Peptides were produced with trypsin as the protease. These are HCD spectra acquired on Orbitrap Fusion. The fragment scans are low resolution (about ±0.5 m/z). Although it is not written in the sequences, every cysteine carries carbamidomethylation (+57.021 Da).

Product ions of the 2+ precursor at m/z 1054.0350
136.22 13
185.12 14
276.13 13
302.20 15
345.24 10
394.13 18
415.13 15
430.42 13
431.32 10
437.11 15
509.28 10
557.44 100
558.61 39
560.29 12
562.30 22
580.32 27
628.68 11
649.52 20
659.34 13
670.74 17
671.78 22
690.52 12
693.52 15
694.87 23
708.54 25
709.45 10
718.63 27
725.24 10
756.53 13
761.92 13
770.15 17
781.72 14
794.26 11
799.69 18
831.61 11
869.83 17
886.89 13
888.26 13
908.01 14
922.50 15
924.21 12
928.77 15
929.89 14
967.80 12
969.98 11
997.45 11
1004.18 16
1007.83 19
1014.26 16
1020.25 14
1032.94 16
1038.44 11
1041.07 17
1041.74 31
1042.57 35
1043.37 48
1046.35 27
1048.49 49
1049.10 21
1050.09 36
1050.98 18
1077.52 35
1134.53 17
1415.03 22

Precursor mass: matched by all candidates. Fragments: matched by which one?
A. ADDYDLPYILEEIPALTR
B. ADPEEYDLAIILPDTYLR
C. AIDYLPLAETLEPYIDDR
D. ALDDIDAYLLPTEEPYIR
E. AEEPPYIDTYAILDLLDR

A - ADDYDLPYILEEIPALTR.

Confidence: 0.99
Interpreted peaks: 136.22 (imm. Y), 302.20 (b3), 557.44 (y5), 558.61 (y5+i), 562.30 (b5-H2O), 580.32 (b5), 693.52 (b6), 799.69 (y7), 928.77 (y8), 1041.74 (y9), 1048.49 (b9-H2O), 1415.03 (y12)